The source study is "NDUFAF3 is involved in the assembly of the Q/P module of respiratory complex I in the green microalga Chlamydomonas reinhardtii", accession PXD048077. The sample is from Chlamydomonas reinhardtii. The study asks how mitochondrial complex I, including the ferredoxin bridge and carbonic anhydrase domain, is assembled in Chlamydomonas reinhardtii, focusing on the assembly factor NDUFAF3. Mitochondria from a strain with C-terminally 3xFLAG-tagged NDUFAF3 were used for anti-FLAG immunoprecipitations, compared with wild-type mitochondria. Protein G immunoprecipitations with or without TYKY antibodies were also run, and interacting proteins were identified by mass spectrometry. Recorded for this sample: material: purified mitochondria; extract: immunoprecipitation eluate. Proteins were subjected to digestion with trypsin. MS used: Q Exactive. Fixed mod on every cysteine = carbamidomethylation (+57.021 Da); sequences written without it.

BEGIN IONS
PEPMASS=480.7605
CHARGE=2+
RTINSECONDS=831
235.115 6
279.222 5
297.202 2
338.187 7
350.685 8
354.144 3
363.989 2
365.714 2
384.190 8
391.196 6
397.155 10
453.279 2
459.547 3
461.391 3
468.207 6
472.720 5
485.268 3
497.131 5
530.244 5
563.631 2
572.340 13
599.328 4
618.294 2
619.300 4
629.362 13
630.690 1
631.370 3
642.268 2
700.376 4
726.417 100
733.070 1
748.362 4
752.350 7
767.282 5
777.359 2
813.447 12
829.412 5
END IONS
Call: FSPGTQPVK [0.99]
Molecular formula: C44H69N11O13 | Intensity explained: 54% | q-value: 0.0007 | Protein: Uncharacterized protein (CHLRE_12g484700v5, A8JHV4) | Species: Chlamydomonas reinhardtii | Precursor neutral mass: 959.506 Da | Order not fixed by the main ion series: T5-Q6, P7-K9
Ion assignments: 726.42 is y7, 629.36 is y6, 572.34 is y5, 813.45 is y8, 384.19 is internal-PGTQ, 453.28 is y4-H2O, 618.29 is b6